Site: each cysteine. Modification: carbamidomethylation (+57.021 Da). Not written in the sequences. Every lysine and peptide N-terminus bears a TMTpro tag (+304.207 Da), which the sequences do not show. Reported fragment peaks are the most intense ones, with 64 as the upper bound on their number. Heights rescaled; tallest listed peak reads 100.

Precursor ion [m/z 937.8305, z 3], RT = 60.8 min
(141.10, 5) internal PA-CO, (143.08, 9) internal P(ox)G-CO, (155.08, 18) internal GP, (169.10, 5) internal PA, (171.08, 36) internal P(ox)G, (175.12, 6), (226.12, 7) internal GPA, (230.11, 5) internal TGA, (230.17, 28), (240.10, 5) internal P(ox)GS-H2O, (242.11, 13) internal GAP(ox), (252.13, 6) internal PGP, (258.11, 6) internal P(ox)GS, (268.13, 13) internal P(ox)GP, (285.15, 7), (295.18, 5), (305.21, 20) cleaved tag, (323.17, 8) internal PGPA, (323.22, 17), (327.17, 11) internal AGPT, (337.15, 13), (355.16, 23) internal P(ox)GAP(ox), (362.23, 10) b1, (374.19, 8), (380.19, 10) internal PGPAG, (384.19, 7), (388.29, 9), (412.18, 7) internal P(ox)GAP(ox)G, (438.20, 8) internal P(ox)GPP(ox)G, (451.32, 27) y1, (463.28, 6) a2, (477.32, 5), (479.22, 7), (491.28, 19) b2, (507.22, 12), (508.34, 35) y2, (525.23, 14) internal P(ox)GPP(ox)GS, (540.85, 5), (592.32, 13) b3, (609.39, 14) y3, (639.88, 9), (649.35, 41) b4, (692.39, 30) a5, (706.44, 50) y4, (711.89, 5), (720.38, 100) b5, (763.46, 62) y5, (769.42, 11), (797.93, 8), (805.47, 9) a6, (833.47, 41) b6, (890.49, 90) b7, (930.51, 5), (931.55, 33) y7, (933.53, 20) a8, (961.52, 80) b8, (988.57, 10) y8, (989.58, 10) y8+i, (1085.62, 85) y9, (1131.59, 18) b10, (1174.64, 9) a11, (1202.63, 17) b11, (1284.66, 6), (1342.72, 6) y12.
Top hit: GETGALGAP(ox)GAP(ox)GPP(ox)GSPGPAGPTGK
Match confidence: 65%
Other candidates: nothing close

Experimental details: The sample is from Mus musculus. Experimental condition: material: chondrocytes; extract: total protein (unenriched); fraction: 12. The proteins were cleaved with trypsin. These spectra were measured on Orbitrap Fusion Lumos.